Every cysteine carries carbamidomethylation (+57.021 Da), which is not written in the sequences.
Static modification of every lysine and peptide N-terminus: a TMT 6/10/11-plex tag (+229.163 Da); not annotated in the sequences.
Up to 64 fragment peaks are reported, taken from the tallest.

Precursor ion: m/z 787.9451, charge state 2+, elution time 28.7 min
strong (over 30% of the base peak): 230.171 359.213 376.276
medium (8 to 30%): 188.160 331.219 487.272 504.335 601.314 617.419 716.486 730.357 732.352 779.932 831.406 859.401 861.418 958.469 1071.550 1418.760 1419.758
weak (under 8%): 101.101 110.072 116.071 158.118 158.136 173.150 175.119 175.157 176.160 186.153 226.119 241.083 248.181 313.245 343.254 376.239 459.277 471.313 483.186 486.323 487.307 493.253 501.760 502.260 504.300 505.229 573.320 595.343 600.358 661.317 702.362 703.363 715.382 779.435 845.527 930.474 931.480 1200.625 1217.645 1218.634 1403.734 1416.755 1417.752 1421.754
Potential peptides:
1. EQNEEVIQK	99%
Modified residues: only the fixed ones | Molecular formula: C62[13C]8H117N15[15N]2O23 | Matched intensity: 64% | Bonds covered: 8 of 8 | Neutral mass: 1573.876 Da
Marked peaks:
whole tag 230.171
a1 331.219
b1 359.213
y1 376.276
a2 459.277
y2-H2O 486.323
b2 487.272
y2-NH3 487.307
y2 504.335
a3 573.320
b3 601.314
y3 617.419
a4 702.362
y4 716.486
b4 730.357
p-NH3^2 779.435
a5 831.406
y5 845.527
b5 859.401
a6 930.474
b6 958.469
b7 1071.550

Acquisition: The sample was prepared from Mus musculus. Recorded for this sample: strain: C57BL/6 background; material: tibialis anterior muscle; health: mixed: healthy and Duchenne muscular dystrophy models; time: 80 weeks of age; multiplexed genotypes: wild type, mdx, mdx52 (3 mice each); fraction: IEF fraction 32. Protein digestion was performed with trypsin. MS2 spectra: HCD, acquired on Q Exactive.